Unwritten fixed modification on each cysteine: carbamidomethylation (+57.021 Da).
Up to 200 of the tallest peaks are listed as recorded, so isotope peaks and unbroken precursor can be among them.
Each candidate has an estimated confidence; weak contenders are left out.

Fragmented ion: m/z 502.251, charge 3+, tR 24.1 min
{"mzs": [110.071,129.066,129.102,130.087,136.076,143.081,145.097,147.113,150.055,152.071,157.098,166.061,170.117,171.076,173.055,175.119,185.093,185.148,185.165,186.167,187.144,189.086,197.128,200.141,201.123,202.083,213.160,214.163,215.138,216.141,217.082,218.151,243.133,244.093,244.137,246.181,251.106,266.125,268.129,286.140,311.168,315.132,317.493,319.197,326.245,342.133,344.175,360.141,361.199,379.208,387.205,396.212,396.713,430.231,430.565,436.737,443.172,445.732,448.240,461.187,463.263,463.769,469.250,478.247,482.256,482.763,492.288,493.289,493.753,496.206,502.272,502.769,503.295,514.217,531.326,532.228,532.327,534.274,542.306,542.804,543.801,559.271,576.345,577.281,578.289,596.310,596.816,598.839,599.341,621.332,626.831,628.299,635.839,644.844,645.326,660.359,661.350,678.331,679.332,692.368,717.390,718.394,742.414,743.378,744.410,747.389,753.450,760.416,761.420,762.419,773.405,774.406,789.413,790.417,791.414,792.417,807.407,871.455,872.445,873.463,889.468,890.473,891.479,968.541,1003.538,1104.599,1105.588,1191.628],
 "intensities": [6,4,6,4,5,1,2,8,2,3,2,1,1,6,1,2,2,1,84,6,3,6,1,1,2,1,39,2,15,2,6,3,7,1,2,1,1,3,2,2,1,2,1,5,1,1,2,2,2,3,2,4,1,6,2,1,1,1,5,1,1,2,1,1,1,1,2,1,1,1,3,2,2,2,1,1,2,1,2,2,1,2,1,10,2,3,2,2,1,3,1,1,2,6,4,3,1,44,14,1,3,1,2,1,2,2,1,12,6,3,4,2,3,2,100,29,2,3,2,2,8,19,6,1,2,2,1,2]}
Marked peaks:
| m/z | ion |
|---|---|
| 147.113 | y1 |
| 531.326 | y4 |
| 660.359 | y5 |
| 789.413 | y6 |
| 890.473 | y7 |
| 445.732 | y7(2+) |
| 1003.538 | y8 |
| 1104.599 | y9 |
| 1191.628 | y10 |
| 596.310 | y10(2+) |
| 644.844 | y11(2+) |
| 430.231 | y11(3+) |
| 217.082 | b2 |
| 129.102 | y1-H2O |
| 130.087 | y1-NH3 |
| 872.445 | y7-H2O |
| 493.753 | y8-NH3(2+) |
| 635.839 | y11-H2O(2+) |
| 189.086 | a2 |
| 286.140 | a3 |
| 430.565 | y11(3+) iso1 |
| 596.816 | y10(2+) iso1 |
| 790.417 | y6 iso1 |
| 891.479 | y7 iso1 |
Possible identities:
1. TDPSTLTEEEVRK: 90%
Modifications: none
Bond coverage: 9 of 12
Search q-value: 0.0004
Protein: Monofunctional C1-tetrahydrofolate synthase, mitochondrial (Mthfd1l, Q3V3R1)
Species: Mus musculus
Neutral mass: 1503.731 Da

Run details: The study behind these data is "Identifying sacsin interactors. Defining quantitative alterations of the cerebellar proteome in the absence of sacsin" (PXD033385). Species listed for the study: Homo sapiens and Mus musculus. Conditions of this sample: strain: C57BL/6; material: cerebellum; genotype: Sacs knockout; extract: whole tissue lysate (8 M urea); method: Orbitrap Exploris 480. Proteins were subjected to digestion with trypsin. Note that fragmentation was by HCD.